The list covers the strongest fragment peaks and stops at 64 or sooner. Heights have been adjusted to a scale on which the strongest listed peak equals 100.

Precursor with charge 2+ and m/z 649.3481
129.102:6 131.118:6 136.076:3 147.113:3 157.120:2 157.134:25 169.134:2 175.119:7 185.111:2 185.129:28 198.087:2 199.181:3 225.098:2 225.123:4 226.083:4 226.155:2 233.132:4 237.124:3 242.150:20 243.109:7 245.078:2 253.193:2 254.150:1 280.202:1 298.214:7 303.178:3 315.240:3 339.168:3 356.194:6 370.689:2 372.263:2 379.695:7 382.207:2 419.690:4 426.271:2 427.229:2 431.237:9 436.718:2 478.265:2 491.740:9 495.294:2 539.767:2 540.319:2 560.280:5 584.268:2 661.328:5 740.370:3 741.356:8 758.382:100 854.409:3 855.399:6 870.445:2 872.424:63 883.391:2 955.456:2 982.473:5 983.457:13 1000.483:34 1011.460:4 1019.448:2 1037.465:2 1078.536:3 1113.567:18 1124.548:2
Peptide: no reliable match
Measured neutral mass: 1296.682 Da

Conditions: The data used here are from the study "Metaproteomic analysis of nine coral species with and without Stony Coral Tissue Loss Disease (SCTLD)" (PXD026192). The proteins were cleaved with trypsin. MS/MS acquired on Orbitrap Fusion Lumos.